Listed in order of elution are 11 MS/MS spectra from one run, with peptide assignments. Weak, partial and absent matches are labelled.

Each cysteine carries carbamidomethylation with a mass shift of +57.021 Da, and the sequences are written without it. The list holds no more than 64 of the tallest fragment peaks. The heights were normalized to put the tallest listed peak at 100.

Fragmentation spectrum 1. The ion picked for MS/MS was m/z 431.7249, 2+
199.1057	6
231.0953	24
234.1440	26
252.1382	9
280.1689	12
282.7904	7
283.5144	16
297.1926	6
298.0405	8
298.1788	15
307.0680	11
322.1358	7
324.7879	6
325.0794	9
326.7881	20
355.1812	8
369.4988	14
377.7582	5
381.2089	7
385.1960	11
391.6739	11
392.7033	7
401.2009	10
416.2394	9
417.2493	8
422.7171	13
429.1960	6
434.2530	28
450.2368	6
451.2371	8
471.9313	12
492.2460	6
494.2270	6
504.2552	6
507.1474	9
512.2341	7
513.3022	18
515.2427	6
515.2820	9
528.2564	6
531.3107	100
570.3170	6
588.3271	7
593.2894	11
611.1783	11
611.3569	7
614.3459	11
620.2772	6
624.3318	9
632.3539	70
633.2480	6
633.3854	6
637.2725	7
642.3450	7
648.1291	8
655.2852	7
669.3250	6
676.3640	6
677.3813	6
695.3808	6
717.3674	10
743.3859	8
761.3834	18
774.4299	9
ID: TETPTVSK
How sure: 90%
Other contenders: none close
Molecular formula: C36H63N9O15
Monoisotopic mass: 861.4444 Da
Explained intensity: 44%
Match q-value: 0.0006
Observed mass: 861.435 Da
Order not fixed by the main ion series: T5-V6, S7-K8
Fragment matches:
234.1440  y2
434.2530  y4
531.3107  y5
632.3539  y6
381.2089  y7(2+)
231.0953  b2
429.1960  b4
513.3022  y5-H2O
614.3459  y6-H2O
743.3859  y7-H2O
512.2341  b5-H2O
401.2009  a4
422.7171  precursor-H2O(2+)
199.1057  internal TP

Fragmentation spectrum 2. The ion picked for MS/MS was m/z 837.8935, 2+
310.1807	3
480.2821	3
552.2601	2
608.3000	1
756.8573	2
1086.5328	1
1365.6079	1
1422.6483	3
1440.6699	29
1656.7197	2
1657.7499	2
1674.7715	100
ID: YAPEEGNRYDGIYK
How sure: 60%
Other contenders: none close
Observed mass: 1673.772 Da
Fragment matches:
310.1807  y2
480.2821  y4
1440.6699  y12
1365.6079  b12
1422.6483  y12-H2O
1674.7715  precursor

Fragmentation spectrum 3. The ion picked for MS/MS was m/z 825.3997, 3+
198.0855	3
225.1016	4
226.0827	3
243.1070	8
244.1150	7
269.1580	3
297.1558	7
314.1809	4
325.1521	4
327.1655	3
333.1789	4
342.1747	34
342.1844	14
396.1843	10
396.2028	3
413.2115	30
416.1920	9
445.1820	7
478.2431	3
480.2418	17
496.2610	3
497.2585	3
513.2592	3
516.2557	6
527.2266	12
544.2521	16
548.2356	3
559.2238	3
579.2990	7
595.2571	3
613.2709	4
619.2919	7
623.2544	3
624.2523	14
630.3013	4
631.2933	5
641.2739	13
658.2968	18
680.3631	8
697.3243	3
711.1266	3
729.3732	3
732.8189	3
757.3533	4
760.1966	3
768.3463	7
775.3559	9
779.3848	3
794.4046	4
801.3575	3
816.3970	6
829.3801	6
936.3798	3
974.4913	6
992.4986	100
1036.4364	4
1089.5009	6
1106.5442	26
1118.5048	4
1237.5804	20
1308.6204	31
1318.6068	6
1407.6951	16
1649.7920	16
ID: unknown
Observed mass: 2473.177 Da

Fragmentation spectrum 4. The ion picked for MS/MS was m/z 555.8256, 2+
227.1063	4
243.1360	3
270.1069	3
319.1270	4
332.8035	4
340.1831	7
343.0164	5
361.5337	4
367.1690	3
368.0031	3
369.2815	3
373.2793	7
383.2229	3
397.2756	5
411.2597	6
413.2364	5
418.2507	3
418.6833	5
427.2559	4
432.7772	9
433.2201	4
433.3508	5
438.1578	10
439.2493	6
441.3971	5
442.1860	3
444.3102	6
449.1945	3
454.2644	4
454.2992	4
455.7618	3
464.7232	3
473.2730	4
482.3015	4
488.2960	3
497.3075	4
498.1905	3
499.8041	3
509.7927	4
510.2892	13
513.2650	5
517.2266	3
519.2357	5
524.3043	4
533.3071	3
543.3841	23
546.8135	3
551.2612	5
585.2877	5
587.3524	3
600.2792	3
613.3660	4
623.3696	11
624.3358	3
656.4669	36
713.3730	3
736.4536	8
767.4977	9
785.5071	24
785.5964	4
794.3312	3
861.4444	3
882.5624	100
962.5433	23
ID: GGNPELVALIK
How sure: 99%
Other contenders: none close
Molecular formula: C50H87N13O15
Monoisotopic mass: 1109.6445 Da
Explained intensity: 54%
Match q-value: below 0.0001
Observed mass: 1109.637 Da
Order not fixed by the main ion series: G1-N3, V7-A8, L9-K11
Fragment matches:
373.2793  y3
543.3841  y5
656.4669  y6
785.5071  y7
882.5624  y8
767.4977  y7-H2O
432.7772  y8-H2O(2+)
438.1578  b5-NH3
340.1831  internal PEL
413.2364  internal ELVA
439.2493  internal PELV
510.2892  internal PELVA
623.3696  internal PELVAL

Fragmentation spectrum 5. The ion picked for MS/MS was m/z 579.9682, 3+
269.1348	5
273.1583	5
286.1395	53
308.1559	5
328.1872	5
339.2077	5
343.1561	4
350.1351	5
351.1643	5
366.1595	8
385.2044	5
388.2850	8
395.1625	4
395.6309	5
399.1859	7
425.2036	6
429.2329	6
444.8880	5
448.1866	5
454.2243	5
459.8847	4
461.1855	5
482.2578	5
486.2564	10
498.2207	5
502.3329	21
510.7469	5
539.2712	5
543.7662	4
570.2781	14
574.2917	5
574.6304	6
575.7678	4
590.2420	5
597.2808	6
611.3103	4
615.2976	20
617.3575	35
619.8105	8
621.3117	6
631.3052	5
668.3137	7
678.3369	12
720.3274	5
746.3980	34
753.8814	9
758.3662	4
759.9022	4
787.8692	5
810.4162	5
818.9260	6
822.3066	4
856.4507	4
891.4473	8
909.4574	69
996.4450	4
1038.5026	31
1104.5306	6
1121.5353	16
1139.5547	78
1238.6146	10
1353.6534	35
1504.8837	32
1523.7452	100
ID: TIGLDVTEYEDNLKK
How sure: 99%
Other contenders: none close
Molecular formula: C76H124N18O28
Monoisotopic mass: 1736.8832 Da
Explained intensity: 70%
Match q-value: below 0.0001
Observed mass: 1736.883 Da
Order not fixed by the main ion series: G3-L4, L13-K15
Fragment matches:
388.2850  y3
502.3329  y4
617.3575  y5
746.3980  y6
909.4574  y7
1038.5026  y8
1139.5547  y9
570.2781  y9(2+)
1238.6146  y10
619.8105  y10(2+)
1353.6534  y11
1523.7452  y13
818.9260  y14(2+)
1121.5353  b10
891.4473  y7-H2O
510.7469  y8-H2O(2+)
611.3103  y10-NH3(2+)
668.3137  y11-H2O(2+)
810.4162  y14-NH3(2+)
482.2578  b5-H2O
787.8692  b14-NH3(2+)
574.2917  precursor-NH3(3+)
286.1395  internal GLD
343.1561  internal DNL
385.2044  internal GLDV
429.2329  internal LDVT
574.6304  precursor-NH3(3+) isotope

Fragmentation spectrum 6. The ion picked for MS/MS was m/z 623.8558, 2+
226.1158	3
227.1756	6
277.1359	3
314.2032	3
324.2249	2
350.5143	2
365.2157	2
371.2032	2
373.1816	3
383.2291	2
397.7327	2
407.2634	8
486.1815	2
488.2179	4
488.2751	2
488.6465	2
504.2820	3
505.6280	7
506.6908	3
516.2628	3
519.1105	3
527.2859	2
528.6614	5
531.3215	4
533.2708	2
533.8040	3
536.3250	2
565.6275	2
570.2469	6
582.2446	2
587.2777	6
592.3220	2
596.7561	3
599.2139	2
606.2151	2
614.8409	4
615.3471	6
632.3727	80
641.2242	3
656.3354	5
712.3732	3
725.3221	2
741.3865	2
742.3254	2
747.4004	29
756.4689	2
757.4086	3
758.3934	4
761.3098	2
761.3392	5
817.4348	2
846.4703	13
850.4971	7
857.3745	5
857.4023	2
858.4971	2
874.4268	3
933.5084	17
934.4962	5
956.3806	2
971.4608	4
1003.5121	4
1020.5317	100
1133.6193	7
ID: LISSVDPQFLK
How sure: 99%
Other contenders: none close
Molecular formula: C58H95N13O17
Monoisotopic mass: 1245.6969 Da
Explained intensity: 64%
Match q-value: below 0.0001
Observed mass: 1245.697 Da
Order not fixed by the main ion series: P7-Q8, F9-K11
Fragment matches:
407.2634  y3
632.3727  y5
747.4004  y6
846.4703  y7
933.5084  y8
1020.5317  y9
1133.6193  y10
227.1756  b2
314.2032  b3
1003.5121  y9-NH3
383.2291  b4-H2O
614.8409  precursor-H2O(2+)
226.1158  internal PQ
615.3471  precursor-H2O(2+) isotope

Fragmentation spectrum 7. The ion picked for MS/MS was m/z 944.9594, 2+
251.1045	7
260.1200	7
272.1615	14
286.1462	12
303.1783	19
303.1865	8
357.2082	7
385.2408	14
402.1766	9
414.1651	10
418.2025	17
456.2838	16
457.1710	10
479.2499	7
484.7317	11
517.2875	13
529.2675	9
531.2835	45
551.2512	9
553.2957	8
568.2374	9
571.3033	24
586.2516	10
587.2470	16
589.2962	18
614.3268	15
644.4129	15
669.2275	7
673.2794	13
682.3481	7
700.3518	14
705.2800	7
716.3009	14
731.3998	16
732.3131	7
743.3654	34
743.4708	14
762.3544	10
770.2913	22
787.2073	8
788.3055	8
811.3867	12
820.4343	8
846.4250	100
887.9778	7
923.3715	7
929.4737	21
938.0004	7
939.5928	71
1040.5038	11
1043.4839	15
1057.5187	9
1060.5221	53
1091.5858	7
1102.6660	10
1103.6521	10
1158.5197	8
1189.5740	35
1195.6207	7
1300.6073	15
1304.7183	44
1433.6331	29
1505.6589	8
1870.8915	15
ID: ASLLADEEDVDTVLDQR
How sure: 99%
Other contenders: none close
Molecular formula: C78H129N21O33
Monoisotopic mass: 1887.9062 Da
Explained intensity: 45%
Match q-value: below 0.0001
Observed mass: 1887.904 Da
Order not fixed by the main ion series: A1-L3, D9-V10, T12-V13, Q16-R17
Fragment matches:
303.1783  y2
418.2025  y3
531.2835  y4
731.3998  y6
846.4250  y7
1060.5221  y9
1189.5740  y10
1433.6331  y12
272.1615  b3
385.2408  b4
456.2838  b5
571.3033  b6
700.3518  b7
1043.4839  b10
1158.5197  b11
286.1462  y2-NH3
1300.6073  y11-H2O
553.2957  b6-H2O
682.3481  b7-H2O
811.3867  b8-H2O

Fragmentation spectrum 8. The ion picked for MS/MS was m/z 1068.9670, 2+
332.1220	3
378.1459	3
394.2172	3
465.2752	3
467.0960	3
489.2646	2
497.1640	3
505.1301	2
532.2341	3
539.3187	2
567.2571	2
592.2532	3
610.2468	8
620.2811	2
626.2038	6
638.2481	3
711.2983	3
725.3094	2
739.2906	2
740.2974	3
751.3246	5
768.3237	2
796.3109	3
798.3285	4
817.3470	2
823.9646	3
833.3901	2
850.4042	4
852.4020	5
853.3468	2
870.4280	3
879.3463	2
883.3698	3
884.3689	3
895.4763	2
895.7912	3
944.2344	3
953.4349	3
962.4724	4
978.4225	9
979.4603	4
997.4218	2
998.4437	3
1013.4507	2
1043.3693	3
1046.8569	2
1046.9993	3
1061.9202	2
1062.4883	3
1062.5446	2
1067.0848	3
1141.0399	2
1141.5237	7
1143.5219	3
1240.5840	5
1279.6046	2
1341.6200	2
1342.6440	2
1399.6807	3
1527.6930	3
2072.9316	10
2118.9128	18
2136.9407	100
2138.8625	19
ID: IM(+15.99)DSFEGTVYQVMEESQK
How sure: 90%
Other contenders: none close
Molecular formula: C91H141N21O34S2
Monoisotopic mass: 2135.9391 Da
Explained intensity: 48%
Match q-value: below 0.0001
Observed mass: 2135.919 Da
Order not fixed by the main ion series: I1-F5, Y10-Q11, E14-K18
Fragment matches:
620.2811  y5
751.3246  y6
850.4042  y7
1141.5237  y9
1240.5840  y10
1341.6200  y11
1527.6930  y13
610.2468  b5
739.2906  b6
796.3109  b7
592.2532  b5-H2O
879.3463  b8-H2O
978.4225  b9-H2O
711.2983  a6
2136.9407  precursor

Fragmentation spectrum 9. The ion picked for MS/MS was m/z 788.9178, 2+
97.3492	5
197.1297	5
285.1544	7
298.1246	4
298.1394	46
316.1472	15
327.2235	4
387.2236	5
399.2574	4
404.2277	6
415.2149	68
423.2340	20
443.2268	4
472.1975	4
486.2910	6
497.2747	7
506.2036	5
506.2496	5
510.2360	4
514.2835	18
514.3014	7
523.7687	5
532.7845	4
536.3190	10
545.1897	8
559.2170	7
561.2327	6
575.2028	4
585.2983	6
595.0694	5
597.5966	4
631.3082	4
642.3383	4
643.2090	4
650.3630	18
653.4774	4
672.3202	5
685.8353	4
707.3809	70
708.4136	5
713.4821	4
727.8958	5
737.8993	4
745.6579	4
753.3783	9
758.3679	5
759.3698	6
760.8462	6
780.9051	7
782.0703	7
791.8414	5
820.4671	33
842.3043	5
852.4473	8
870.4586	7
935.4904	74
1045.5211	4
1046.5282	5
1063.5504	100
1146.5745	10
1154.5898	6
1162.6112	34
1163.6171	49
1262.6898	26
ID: DTVVVQDLGNIFTR
How sure: 99%
Other contenders: none close
Molecular formula: C69H113N19O23
Monoisotopic mass: 1575.8257 Da
Explained intensity: 66%
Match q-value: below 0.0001
Observed mass: 1575.821 Da
Order not fixed by the main ion series: D1-V3, F12-R14
Fragment matches:
423.2340  y3
536.3190  y4
650.3630  y5
707.3809  y6
820.4671  y7
935.4904  y8
1063.5504  y9
1162.6112  y10
316.1472  b3
415.2149  b4
514.2835  b5
642.3383  b6
870.4586  b8
1154.5898  b11
1046.5282  y9-NH3
523.7687  y9-NH3(2+)
298.1394  b3-H2O
852.4473  b8-H2O
387.2236  a4
486.2910  a5
285.1544  internal LGN
399.2574  internal TVVV

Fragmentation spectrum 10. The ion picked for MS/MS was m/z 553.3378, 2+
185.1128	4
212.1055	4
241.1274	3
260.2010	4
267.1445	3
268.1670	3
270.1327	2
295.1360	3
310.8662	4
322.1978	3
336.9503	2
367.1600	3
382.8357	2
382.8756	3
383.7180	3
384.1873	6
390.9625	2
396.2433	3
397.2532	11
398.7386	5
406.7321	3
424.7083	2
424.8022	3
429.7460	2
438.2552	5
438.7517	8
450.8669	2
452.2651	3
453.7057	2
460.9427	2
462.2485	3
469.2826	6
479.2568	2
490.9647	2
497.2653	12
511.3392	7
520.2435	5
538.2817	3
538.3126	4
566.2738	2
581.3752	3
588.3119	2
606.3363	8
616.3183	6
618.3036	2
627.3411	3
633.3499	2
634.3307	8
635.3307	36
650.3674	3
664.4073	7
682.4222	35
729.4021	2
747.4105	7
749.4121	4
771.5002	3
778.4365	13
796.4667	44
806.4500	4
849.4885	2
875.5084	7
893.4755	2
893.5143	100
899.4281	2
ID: unassigned
Observed mass: 1104.661 Da

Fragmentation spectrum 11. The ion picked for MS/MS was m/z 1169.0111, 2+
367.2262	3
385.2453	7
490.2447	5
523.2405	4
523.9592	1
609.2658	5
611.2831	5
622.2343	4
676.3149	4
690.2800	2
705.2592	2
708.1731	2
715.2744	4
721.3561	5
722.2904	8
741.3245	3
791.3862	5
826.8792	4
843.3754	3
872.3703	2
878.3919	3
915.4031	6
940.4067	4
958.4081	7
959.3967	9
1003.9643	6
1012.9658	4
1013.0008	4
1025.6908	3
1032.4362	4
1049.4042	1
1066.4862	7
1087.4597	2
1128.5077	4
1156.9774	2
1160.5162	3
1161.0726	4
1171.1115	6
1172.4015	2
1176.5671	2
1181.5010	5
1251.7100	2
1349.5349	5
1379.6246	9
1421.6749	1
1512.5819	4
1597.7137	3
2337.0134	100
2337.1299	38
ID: FM(+15.99)VQSMFAPTDTSDMEAVWK
How sure: 75%
Other contenders: FMVQSM(+15.99)FAPTDTSDMEAVWK [10%]
Localization is not certain.
Observed mass: 2336.008 Da
Fragment matches (top candidate):
878.3919  y7
1066.4862  y9
1181.5010  y10
1379.6246  y12
1597.7137  y14
609.2658  b5
958.4081  b8
1012.9658  y18-H2O(2+)
722.2904  b6-H2O
940.4067  b8-H2O
1160.5162  precursor-NH3(2+)
2337.0134  precursor

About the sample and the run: This sample is of Bos taurus origin. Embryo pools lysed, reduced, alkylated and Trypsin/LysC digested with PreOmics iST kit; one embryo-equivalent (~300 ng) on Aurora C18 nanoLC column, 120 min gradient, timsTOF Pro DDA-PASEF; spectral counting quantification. The enzyme used for digestion was trypsin. The instrument used was timsTOF Pro.